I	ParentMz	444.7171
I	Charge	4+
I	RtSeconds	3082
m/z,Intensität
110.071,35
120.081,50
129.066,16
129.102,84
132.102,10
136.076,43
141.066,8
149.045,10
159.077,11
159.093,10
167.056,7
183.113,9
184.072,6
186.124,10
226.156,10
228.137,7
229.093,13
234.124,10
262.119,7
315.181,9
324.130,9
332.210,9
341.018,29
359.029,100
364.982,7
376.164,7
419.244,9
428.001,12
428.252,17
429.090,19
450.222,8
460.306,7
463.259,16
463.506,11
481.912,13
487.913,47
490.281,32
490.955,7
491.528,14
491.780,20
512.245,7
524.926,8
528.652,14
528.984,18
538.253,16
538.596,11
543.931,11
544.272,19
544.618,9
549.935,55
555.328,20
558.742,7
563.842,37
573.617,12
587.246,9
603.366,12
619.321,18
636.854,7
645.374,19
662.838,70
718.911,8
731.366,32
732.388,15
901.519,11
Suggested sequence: GAGEHSGRYEELARML (99%)
PTMs: none | Molecular formula: C74H118N24O25S | Precursor error: -1.6 ppm | Cleavages seen: 9 of 15 | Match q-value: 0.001 | Protein match: Monoglyceride lipase (MGLL, Q99685) | Species: Homo sapiens | Observed mass: 1774.839 Da | Order taken from the database: G3-E4, G7-E11, R14-M15
Explained peaks: y1 at 132.102, y3 at 419.244, y4 at 490.281, y5 at 603.366, y10++ at 619.321, y11++ at 662.838, y12++ at 731.366, y12+++ at 487.913, y14+++ at 549.935, y15+++ at 573.617, b2 at 129.066, b11++ at 587.246, GEH internal at 324.130, immonium H at 110.071, immonium Y at 136.076

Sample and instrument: The study covers Escherichia coli and Homo sapiens. The study asks whether proteasome-derived peptides act as antimicrobial defense peptides and how proteasome composition changes during bacterial infection. A549 lung epithelial cells were infected with Salmonella enterica for 1 or 4 hours in triplicate and analysed by whole-cell shotgun proteomics, peptidomics of proteasome-derived peptides (MAPP) and proteasome pull-down proteomics. Data were acquired on peptides that had not been treated with a protease. Data were collected with HCD fragmentation on Orbitrap Exploris 480.